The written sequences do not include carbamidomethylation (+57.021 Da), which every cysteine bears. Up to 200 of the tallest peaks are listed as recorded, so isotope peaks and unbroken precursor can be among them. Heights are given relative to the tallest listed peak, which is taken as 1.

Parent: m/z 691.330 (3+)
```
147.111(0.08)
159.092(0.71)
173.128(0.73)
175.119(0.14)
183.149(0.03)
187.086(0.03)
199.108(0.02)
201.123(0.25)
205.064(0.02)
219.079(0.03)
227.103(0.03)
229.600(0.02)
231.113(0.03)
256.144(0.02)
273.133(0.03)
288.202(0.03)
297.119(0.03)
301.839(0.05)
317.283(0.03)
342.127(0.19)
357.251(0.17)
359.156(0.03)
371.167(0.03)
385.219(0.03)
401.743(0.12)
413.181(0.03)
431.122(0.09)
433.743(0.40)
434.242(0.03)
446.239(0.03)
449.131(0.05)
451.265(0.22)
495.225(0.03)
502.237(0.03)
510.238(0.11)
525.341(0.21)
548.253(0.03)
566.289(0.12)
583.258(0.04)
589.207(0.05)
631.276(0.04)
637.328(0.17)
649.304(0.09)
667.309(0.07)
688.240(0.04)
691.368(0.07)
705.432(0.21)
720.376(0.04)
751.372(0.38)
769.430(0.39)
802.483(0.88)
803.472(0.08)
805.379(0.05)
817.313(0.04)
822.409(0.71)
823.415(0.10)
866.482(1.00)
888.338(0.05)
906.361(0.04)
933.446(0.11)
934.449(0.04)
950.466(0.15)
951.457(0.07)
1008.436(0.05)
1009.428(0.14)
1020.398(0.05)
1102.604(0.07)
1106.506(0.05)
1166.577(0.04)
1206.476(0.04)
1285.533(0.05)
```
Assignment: FTVM(ox)ATPEDLQANADYIR isolated at M+1, probability 90%
Modified residues: oxidation on M4 | Calculated monoisotopic mass: 2069.9728 Da | Measured neutral mass: 2070.968 Da (M+1 peak) | Stretches of unproven order: F1-M4, A5-T6, P7-D9
Assignments: 822.409 y7, 751.372 y6, 451.265 y3, 342.127 internal PED, 637.328 y5, 950.466 y8, 175.119 y1, 566.289 y4, 933.446 y8-NH3, 823.415 y7 iso1, 649.304 b6-H2O, 667.309 b6, 1008.436 b9, 805.379 y7-NH3, 934.449 y8-NH3 iso1, 495.225 b4, 548.253 b5-H2O, 231.113 b2-H2O, 288.202 y2

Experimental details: Sample organism: Sordaria macrospora. Conditions of this sample: strain: R19027 (wild type); genotype: wild type; genome: PRJNA391581; material: mycelium; time: 7 days; medium: BMM liquid medium; method: trypsin digestion, pH 8. For digestion, trypsin was used.